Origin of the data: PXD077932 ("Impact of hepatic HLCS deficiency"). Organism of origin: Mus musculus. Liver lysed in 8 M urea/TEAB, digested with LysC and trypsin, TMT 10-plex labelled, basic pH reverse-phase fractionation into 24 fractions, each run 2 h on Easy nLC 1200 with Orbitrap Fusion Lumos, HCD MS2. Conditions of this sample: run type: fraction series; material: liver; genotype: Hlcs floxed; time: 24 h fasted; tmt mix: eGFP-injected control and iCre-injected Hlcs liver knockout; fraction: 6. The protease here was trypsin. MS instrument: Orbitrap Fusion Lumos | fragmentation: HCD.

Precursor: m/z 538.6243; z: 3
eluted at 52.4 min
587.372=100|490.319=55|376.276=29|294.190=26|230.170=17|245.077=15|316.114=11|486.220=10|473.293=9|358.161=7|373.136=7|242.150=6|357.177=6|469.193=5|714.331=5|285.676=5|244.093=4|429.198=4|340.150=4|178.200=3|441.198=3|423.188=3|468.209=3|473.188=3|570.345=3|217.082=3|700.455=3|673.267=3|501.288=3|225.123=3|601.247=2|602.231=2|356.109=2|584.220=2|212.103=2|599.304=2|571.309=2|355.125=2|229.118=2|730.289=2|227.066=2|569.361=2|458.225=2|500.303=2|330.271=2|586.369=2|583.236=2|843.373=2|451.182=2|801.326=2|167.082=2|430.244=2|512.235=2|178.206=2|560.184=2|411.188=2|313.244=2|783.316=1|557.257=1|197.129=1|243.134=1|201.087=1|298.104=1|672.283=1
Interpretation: LQDEIDEALPNK[TMT6plex]
Assignment confidence: almost certain
Modified residues: a TMT 6/10/11-plex tag on K12
Formula: C67[13C]4H117N16[15N]O25
Precursor error: -0.0 ppm
Intensity explained: 87%
Cleavages seen: 10 of 11
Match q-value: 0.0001
Organism: Mus musculus
Measured neutral mass: 1612.851 Da
Order not fixed by the main ion series: L1-Q2
Matched peaks: y3+ = 587.372, y2+ = 490.319, y1+ = 376.276, y3++ = 294.190, whole tag = 230.170, int DE = 245.077, int DEA = 316.114, b4+ = 486.220, y2-NH3+ = 473.293, int DEI = 358.161, int QDE = 373.136, b2+ = 242.150, b3+ = 357.177, b4-NH3+ = 469.193, b6+ = 714.331, y3-NH3++ = 285.676, int QD = 244.093, int IDEA = 429.198, b3-NH3+ = 340.150, b4-H2O+ = 468.209, int DEID = 473.188, y3-NH3+ = 570.345, int DE-CO = 217.082, y4+ = 700.455, b2-NH3+ = 225.123, int PN = 212.103, b5+ = 599.304, a5+ = 571.309, int QDE-H2O = 355.125, int ID = 229.118, int DE-H2O = 227.066, y3-H2O+ = 569.361, a4+ = 458.225, b7+ = 843.373, int EI = 243.134, int EA = 201.087, int DEA-H2O = 298.104